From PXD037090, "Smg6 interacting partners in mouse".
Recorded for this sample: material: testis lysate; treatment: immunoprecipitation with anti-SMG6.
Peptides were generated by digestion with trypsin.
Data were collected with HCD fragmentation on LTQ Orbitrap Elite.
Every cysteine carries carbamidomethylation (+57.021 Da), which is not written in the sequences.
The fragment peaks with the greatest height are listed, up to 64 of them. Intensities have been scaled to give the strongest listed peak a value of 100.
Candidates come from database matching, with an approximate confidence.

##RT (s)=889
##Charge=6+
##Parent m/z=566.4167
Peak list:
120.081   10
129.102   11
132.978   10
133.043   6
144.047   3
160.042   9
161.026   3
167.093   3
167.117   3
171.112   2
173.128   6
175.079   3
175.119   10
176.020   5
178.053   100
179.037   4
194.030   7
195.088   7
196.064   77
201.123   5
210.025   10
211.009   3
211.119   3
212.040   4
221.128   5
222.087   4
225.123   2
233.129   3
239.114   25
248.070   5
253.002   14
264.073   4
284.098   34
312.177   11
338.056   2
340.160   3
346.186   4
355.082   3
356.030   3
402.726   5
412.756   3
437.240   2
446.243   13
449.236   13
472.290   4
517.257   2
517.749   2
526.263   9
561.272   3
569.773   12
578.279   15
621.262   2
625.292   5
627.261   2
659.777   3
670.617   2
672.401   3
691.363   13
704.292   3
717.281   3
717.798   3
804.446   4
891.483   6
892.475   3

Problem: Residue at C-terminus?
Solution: R, arginine.

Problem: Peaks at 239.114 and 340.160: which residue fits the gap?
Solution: Peak-to-peak difference 101.046; matches threonine (T), residue mass 101.048.

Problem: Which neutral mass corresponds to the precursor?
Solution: The neutral mass is 3392.457 Da, from (m/z − 1.00728) × 6.

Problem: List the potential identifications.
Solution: {"THTGEKPYECDDCGKTFTQSCSLLEHHR": 0.99}

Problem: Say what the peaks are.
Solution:
120.081 immonium F
133.043 immonium C(cam)
175.119 y1+
211.119 a2+
225.123 y3++
239.114 b2+
312.177 y2+
340.160 b3+
346.186 y5++
402.726 y6++
437.240 y7-H2O++
446.243 y7++
449.236 y3+
517.257 y8-H2O++
517.749 y8-NH3++
526.263 y8++
569.773 y9++
578.279 y4+
625.292 y10-NH3++
627.261 b16+++
659.777 b11++
691.363 y5+
717.281 b12++
804.446 y6+
891.483 y7+